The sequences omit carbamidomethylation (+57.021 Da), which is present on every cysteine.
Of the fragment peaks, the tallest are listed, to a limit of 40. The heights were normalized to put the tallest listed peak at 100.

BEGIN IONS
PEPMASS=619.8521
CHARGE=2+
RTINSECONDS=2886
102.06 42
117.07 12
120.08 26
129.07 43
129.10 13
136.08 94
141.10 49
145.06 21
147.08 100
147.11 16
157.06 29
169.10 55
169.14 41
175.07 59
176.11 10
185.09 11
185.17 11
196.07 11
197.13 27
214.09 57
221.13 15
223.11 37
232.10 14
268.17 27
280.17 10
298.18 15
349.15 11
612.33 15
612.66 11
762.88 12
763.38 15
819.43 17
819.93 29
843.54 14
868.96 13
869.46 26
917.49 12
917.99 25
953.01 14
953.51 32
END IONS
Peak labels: imm. F at 120.08 | y1 at 147.11 | a2 at 221.13 | y8 at 843.54
Sequence: FTM[Oxidation]NTLLLAAK
Confidence: 60%
Alternatives: another sequence or form 40%
Measured neutral mass: 1237.690 Da

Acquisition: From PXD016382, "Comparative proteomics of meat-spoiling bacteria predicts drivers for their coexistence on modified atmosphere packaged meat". Sample conditions: material: bacterial cells; medium: meat simulation medium; time: exponential growth phase. Proteins were cut into peptides with trypsin. Run on Q Exactive HF-X, fragmented with HCD.